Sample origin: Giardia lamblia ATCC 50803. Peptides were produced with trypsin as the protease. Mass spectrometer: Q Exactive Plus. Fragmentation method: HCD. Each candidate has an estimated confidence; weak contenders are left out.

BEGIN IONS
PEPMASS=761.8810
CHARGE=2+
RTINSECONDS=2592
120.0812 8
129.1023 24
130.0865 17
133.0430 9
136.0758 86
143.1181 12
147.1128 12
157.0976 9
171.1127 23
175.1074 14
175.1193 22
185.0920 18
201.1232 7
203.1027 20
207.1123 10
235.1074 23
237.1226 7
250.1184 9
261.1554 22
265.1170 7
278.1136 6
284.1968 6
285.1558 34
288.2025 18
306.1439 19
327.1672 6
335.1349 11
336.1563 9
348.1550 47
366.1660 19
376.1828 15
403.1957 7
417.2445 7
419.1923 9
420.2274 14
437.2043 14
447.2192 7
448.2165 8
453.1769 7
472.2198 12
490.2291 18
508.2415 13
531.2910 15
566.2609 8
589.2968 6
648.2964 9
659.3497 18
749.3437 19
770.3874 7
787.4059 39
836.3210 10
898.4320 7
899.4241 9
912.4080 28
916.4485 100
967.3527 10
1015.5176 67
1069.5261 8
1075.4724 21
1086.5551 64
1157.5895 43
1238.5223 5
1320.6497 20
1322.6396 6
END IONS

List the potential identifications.
TTYAAVEQQNEIR
Chance of being right: 0.99

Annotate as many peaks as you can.
y7 916.4485 | Y immonium 136.0758 | y8 1015.5176 | y9 1086.5551 | b3-H2O 348.1550 | y10 1157.5895 | y6 787.4059 | internal AV 171.1127 | internal YA 235.1074 | y1 175.1193 | b2 203.1027 | y11 1320.6497 | internal YAA 306.1439 | b3 366.1660 | b2-H2O 185.0920 | y5 659.3497 | b5-H2O 490.2291 | y2 288.2025 | y4 531.2910 | a2 175.1074 | b4 437.2043 | b5 508.2415 | internal AV-CO 143.1181 | internal YA-CO 207.1123 | internal TYA 336.1563 | b4-H2O 419.1923 | y7-NH3 899.4241 | y9-NH3 1069.5261 | internal TY 265.1170 | y3 417.2445 | y6-NH3 770.3874 | internal TY-CO 237.1226 | y7-H2O 898.4320 | b6-H2O 589.2968

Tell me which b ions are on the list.
b2, b3, b4 and b5.

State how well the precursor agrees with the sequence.
A theoretical m/z of 761.8784 puts the error at +3.4 ppm.